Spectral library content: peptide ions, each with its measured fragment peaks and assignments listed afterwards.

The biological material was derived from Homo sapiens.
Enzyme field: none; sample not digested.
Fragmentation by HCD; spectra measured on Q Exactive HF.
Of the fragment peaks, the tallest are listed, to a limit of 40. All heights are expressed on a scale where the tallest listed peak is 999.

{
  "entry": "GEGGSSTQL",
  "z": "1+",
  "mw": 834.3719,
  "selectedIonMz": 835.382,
  "mz": [101.072, 129.103, 171.077, 187.072, 189.087, 202.083, 212.807, 230.114, 242.151, 243.135, 244.094, 260.161, 299.136, 301.115, 313.115, 317.147, 342.143, 343.199, 344.183, 352.127, 354.142, 361.210, 370.136, 372.153, 388.148, 394.137, 397.137, 412.148, 412.220, 429.175, 439.159, 454.159, 457.170, 522.195, 523.180, 540.207, 558.218, 593.255, 668.267, 686.274],
  "rel_int": [280, 169, 180, 298, 155, 192, 232, 999, 529, 483, 243, 629, 242, 167, 228, 174, 145, 146, 231, 147, 222, 454, 355, 202, 262, 144, 146, 194, 291, 150, 312, 194, 237, 292, 188, 559, 339, 163, 180, 163],
  "ion": ["imm(Q)", "", "", "b2", "", "int GGS", "", "", "y2-H2O", "", "b3", "y2", "int STQ-H2O", "b4", "", "int STQ", "", "y3-H2O", "", "", "", "y3", "b5-H2O", "", "b5", "", "", "", "", "", "", "", "b6-H2O", "", "", "", "b7-H2O", "", "", "b8-H2O"]
}
Estimated probability: 99%

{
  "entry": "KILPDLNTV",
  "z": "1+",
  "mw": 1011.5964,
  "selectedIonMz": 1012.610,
  "mz": [70.066, 84.082, 86.097, 101.108, 129.103, 181.134, 197.166, 213.088, 214.271, 216.099, 228.135, 315.167, 326.172, 327.277, 337.261, 355.272, 409.246, 411.261, 423.190, 439.257, 440.216, 523.253, 524.238, 541.263, 549.343, 553.299, 567.353, 640.333, 641.316, 652.442, 654.349, 658.343, 680.437, 753.419, 771.427, 777.454, 794.478, 895.529, 994.595, 995.579],
  "rel_int": [69, 279, 59, 56, 110, 60, 183, 179, 70, 61, 49, 58, 429, 52, 92, 164, 55, 48, 45, 98, 345, 160, 74, 209, 47, 77, 236, 227, 177, 68, 46, 999, 182, 49, 337, 72, 74, 99, 55, 67],
  "ion": ["imm(P)", "imm(K-NH3)", "imm(L/I)", "a1", "", "", "", "int PD", "", "int NT", "int LN", "y3-H2O", "int LPD", "a3", "", "b3", "", "", "", "int ILPD", "int PDLN", "", "", "int PDLNT", "b5-H2O", "", "b5", "y6-H2O", "y6-NH3", "a6", "", "y6", "b6", "y7-H2O", "y7", "b7-NH3", "b7", "b8", "precursor-H2O", "precursor-NH3"]
}
Estimated probability: 99%